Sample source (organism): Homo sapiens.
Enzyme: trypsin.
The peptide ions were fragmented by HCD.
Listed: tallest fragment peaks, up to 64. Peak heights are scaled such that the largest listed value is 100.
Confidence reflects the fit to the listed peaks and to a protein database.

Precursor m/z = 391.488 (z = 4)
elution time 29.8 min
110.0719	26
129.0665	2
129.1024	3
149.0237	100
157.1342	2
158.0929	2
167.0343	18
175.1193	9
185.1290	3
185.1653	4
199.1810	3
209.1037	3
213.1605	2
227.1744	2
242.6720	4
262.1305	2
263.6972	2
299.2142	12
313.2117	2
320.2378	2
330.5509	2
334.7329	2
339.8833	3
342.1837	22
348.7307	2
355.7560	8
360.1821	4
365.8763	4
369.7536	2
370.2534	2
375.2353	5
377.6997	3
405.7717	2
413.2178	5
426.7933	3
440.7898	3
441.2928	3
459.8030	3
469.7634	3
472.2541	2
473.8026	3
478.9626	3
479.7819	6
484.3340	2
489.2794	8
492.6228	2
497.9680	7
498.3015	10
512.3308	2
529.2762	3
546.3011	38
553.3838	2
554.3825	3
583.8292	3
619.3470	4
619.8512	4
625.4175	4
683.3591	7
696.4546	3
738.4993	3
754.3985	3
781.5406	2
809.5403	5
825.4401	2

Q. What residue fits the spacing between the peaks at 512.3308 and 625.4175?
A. The separation is 113.0867, consistent with leucine or isoleucine (L/I) at residue mass 113.0841.

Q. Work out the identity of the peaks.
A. 110.0719 (H immonium), 129.0665 (b2), 157.1342 (int(IA-CO)), 158.0929 (y1-NH3), 175.1193 (y1), 185.1290 (int(IA)), 185.1653 (int(VL-CO)), 199.1810 (int(LI-CO)), 209.1037 (int(AH)), 213.1605 (int(VL)), 227.1744 (int(LI)), 313.2117 (b6^2), 339.8833 (b10^3), 342.1837 (y6^2), 369.7536 (b7^2), 375.2353 (y3), 377.6997 (y7^2), 413.2178 (y8^2), 440.7898 (b9^2), 441.2928 (int(GKRV)), 469.7634 (y9^2), 472.2541 (y4-NH3), 478.9626 (y13^3), 484.3340 (a5), 489.2794 (y4), 497.9680 (y14^3), 498.3015 (y14^3 M+1), 512.3308 (b5), 529.2762 (y5-NH3), 546.3011 (y5), 625.4175 (b6), 683.3591 (y6), 738.4993 (b7), 754.3985 (y7), 781.5406 (a8), 809.5403 (b8), 825.4401 (y8)

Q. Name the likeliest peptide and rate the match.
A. AGKRVLIAAHGNSLR (secure)